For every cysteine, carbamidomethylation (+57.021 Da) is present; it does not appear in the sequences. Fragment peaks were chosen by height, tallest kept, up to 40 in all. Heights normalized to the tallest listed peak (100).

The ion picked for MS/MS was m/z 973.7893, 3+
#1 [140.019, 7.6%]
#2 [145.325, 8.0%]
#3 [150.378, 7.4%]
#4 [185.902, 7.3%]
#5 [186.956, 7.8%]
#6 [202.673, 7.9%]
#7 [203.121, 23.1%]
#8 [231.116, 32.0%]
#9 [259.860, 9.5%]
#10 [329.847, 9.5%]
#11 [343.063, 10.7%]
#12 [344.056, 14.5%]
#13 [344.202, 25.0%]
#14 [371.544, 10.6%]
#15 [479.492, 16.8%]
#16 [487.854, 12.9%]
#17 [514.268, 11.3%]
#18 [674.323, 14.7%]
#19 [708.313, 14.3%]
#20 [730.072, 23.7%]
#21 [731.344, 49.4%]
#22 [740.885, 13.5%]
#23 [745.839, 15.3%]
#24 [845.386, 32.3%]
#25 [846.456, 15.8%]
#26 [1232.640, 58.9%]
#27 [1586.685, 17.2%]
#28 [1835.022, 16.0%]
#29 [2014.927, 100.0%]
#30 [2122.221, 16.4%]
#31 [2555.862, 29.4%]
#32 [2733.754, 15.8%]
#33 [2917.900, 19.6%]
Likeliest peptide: VMIISTMEPQVSNGPTSNTSNGPSSNNR
Conf.: tentative, 60%
Measured neutral mass: 2918.346 Da
Ion assignments:
#1 [140.019, 7.6%] "?"
#2 [145.325, 8.0%] "?"
#3 [150.378, 7.4%] "?"
#4 [185.902, 7.3%] "?"
#5 [186.956, 7.8%] "?"
#6 [202.673, 7.9%] "?"
#7 [203.121, 23.1%] "a2"
#8 [231.116, 32.0%] "b2"
#9 [259.860, 9.5%] "?"
#10 [329.847, 9.5%] "?"
#11 [343.063, 10.7%] "?"
#12 [344.056, 14.5%] "?"
#13 [344.202, 25.0%] "b3"
#14 [371.544, 10.6%] "?"
#15 [479.492, 16.8%] "?"
#16 [487.854, 12.9%] "?"
#17 [514.268, 11.3%] "?"
#18 [674.323, 14.7%] "y6"
#19 [708.313, 14.3%] "y14-NH3++"
#20 [730.072, 23.7%] "?"
#21 [731.344, 49.4%] "y7"
#22 [740.885, 13.5%] "?"
#23 [745.839, 15.3%] "?"
#24 [845.386, 32.3%] "y8"
#25 [846.456, 15.8%] "?"
#26 [1232.640, 58.9%] "?"
#27 [1586.685, 17.2%] "y16-NH3"
#28 [1835.022, 16.0%] "?"
#29 [2014.927, 100.0%] "y20"
#30 [2122.221, 16.4%] "?"
#31 [2555.862, 29.4%] "?"
#32 [2733.754, 15.8%] "?"
#33 [2917.900, 19.6%] "?"

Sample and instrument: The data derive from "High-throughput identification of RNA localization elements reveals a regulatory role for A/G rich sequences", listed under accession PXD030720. Taxon: Mus musculus. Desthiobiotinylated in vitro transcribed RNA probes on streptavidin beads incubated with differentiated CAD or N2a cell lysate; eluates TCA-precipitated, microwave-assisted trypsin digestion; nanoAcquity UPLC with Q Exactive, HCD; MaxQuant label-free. Conditions of this sample: material: RNA pull-down eluate from differentiated neuronal cell lysate; extract: desthiobiotinylated RNA affinity purification. Proteins were digested with trypsin. The instrument in this experiment was Q Exactive HF. Where isotope peaks gave a fragment's charge, it was converted to its singly charged m/z.